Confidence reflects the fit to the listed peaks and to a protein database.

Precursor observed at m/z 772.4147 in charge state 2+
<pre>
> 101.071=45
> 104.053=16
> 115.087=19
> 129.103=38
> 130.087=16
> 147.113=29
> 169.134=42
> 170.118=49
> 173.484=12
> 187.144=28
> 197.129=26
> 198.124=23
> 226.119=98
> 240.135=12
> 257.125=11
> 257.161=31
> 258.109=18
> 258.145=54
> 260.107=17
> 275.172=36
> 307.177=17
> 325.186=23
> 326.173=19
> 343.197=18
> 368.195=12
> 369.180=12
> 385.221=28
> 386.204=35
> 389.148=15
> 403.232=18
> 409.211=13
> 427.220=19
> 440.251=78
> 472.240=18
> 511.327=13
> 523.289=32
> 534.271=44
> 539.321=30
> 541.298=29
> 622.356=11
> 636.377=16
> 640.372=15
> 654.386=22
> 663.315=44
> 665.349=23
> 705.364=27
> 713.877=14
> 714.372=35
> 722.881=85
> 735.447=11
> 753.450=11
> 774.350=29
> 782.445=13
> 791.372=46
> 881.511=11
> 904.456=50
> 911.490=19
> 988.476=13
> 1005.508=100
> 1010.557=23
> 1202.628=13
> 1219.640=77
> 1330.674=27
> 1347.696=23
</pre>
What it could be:
1) VPQK[+86.0368]TIQEMQQK (prob. 90%)
Modifications: hydroxyisobutyrylation on K4 | Formula: C66H114N18O22S | Matched intensity: 84% | Backbone bonds with an ion: 11 of 11 | Source protein: Alpha-actinin-4 (Actn4, P57780) | Location: 321-332 | Taxon: Mus musculus | Order not fixed by the main ion series: none
Peak annotations: imm. Q 101.07 | imm. M 104.05 | y1-H2O+ 129.10 | y1-NH3+ 130.09 | y1+ 147.11 | a2+ 169.13 | b2+ 197.13 | int. PQ-CO 198.12 | int. PQ 226.12 | int. QQ 257.13 | y2-H2O+ 257.16 | int. QE 258.11 | y2-NH3+ 258.15 | int. MQ 260.11 | y2+ 275.17 | b3-H2O+ 307.18 | b3+ 325.19 | int. QK[+86.0368] 343.20 | y3-H2O+ 385.22 | y3-NH3+ 386.20 | int. QEM 389.15 | y3+ 403.23 | int. PQK[+86.0368] 440.25 | int. TIQE 472.24 | a4+ 511.33 | y4+ 534.27 | b4+ 539.32 | int. PQK[+86.0368]T 541.30 | b5-H2O+ 622.36 | b5+ 640.37 | int. PQK[+86.0368]TI 654.39 | y5+ 663.32 | y10-H2O++ 665.35 | y11-H2O++ 713.88 | y11-NH3++ 714.37 | y11++ 722.88 | b6-H2O+ 735.45 | b6+ 753.45 | y6-NH3+ 774.35 | int. PQK[+86.0368]TIQ 782.45 | y6+ 791.37 | b7+ 881.51 | y7+ 904.46 | y8-NH3+ 988.48 | y8+ 1005.51 | b8+ 1010.56 | y9+ 1219.64 | y10-NH3+ 1330.67 | y10+ 1347.70

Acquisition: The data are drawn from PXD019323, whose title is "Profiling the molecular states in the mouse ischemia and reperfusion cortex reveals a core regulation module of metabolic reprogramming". The sample comes from Mus musculus. enzyme=trypsin. Fragmentation by HCD; spectra measured on Q Exactive Plus.